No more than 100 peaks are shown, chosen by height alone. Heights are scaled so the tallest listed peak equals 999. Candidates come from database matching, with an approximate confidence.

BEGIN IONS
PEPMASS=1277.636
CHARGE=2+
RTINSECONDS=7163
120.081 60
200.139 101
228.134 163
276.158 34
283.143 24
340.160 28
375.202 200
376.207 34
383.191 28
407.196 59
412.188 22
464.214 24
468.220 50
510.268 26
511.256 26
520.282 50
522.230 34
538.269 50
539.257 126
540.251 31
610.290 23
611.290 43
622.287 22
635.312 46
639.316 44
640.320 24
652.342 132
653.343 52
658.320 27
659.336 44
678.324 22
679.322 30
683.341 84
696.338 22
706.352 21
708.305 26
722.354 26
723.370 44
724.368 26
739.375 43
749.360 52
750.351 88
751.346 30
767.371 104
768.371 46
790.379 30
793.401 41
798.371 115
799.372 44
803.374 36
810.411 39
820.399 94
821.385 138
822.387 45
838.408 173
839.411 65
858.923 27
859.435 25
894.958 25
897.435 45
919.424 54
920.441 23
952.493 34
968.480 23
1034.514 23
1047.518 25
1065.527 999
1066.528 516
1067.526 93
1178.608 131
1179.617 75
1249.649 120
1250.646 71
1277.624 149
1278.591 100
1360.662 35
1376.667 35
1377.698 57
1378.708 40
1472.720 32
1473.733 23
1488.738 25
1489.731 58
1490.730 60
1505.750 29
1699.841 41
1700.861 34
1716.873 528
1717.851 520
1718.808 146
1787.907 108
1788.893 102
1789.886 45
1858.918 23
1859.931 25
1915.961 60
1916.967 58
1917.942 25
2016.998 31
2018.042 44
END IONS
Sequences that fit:
  NIFYTGAAPNQQAIPAVDYLMEK | 99%
Modified residues: none; Calculated mass: 2553.2574 Da; Intensity explained: 76%; Bond coverage: 20 of 22; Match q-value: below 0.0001; Precursor neutral mass: 2553.257 Da
Peak assignments:
ion	m/z
imm(F)	120.081
a2	200.139
b2	228.134
y2	276.158
internal-PNQ	340.160
b3	375.202
b3 13C	376.207
internal-PAVD	383.191
y3	407.196
internal-FYT	412.188
internal-PNQQ	468.220
a4	510.268
y4	520.282
b4	538.269
internal-PNQQA	539.257
b5-NH3	622.287
b5	639.316
b5 13C	640.320
internal-PNQQAI	652.342
internal-PNQQAI 13C	653.343
internal-PAVDYL	659.336
b6-H2O	678.324
b6-NH3	679.322
y5	683.341
b6	696.338
a7	739.375
b7-H2O	749.360
b7-NH3	750.351
b7	767.371
b7 13C	768.371
y6	798.371
y6 13C	799.372
y14^2	810.411
b8-H2O	820.399
b8-NH3	821.385
b8-NH3 13C	822.387
b8	838.408
b8 13C	839.411
y15^2	858.923
y7	897.435
y8	968.480
y9-H2O	1047.518
y9	1065.527
y9 13C	1066.528
y9 13C2	1067.526
y10	1178.608
y10 13C	1179.617
y11	1249.649
y11 13C	1250.646
y12-NH3	1360.662
b13	1376.667
y12	1377.698
y12 13C	1378.708
b14-NH3	1472.720
b14-NH3 13C	1473.733
y13-NH3	1488.738
b14	1489.731
b14 13C	1490.730
y13	1505.750
y15-NH3	1699.841
y15	1716.873
y16	1787.907
y17	1858.918
y17 13C	1859.931
y18	1915.961
y18 13C	1916.967
y19	2016.998

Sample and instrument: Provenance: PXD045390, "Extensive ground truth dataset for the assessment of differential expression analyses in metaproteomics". Protease used: trypsin. Instrument used: Orbitrap Exploris 480. Fragmentation used: HCD.